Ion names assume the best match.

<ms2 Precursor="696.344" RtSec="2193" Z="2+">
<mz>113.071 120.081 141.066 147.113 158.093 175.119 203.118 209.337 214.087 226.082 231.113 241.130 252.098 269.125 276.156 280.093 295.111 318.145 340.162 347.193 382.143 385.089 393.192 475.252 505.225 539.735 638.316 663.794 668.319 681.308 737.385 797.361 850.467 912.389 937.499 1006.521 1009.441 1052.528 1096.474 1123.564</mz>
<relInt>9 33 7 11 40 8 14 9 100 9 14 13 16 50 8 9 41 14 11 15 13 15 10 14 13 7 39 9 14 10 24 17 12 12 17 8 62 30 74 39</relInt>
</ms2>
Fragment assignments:
| m/z | ion |
|---|---|
| 269.13 | b(2) |
| 1123.56 | y(10) |
| 638.32 | y(5) |
| 1052.53 | y(9) |
| 737.39 | y(6) |
| 937.50 | y(8) |
| 252.10 | b(2)-NH3 |
| 347.19 | y(3) |
| 475.25 | y(4) |
| 241.13 | a(2) |
| 850.47 | y(7) |
| 340.16 | b(3) |
| 147.11 | y(1) |
| 113.07 | a(1) |
| 276.16 | y(2) |
| 141.07 | b(1) |
Suggested sequence: [+26.0157]-NQADSLVYQAEK
Conf.: 0.80

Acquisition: Material from Synechocystis sp. PCC 6803 substr. GT-I was analysed. Sample conditions: strain: PCC 6803 substrain GT-I; material: cells; medium: BG-11; setting: turbidostat photobioreactor, artificial day-night light regime, 7% CO2. The enzyme used for digestion was trypsin. Instrument and fragmentation method: Q Exactive HF, HCD.